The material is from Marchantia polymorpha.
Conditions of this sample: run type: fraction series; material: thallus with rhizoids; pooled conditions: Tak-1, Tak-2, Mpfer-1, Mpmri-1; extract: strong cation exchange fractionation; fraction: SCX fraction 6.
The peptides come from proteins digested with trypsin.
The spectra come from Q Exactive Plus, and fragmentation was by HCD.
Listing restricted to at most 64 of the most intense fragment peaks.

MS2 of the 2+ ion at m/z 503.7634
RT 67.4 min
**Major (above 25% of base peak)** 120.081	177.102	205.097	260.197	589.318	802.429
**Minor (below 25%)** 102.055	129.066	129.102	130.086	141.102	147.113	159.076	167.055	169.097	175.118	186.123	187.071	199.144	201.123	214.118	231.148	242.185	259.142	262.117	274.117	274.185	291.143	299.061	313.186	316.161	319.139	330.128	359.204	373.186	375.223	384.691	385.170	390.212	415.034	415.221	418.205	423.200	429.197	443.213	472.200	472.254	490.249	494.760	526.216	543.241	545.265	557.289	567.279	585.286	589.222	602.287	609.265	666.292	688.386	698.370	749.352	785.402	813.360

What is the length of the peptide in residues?
Number of residues: 9.

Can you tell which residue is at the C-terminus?
Lysine, symbol K.

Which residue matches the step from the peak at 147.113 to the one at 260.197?
The gap amounts to 113.084; the matching residue is leucine or isoleucine (L/I) at residue mass 113.084.

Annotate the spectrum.
120.081 Imm-F
129.102 y1-H2O
130.086 y1-NH3
147.113 y1
177.102 a2
186.123 internal-NV-CO
199.144 internal-VV
205.097 b2
214.118 internal-NV
242.185 y2-H2O
260.197 y2
262.117 internal-FN
291.143 a3
313.186 internal-NVV
319.139 b3
330.128 internal-VDD
375.223 y3
390.212 a4
418.205 b4
429.197 internal-VVDD
443.213 internal-VDDI
490.249 y4
494.760 parent-H2O²⁺
589.318 y5
688.386 y6
785.402 y7-NH3
802.429 y7

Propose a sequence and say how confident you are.
GFNVVDDIK (prob. 99%)
Probably co-isolated: SPTGEIIFGGETM(ox)R/3 at m/z 504.24, with y1 175.118, y3 423.200, b5 472.200, b6 585.286, y5 609.265, b7 698.370, y7 813.360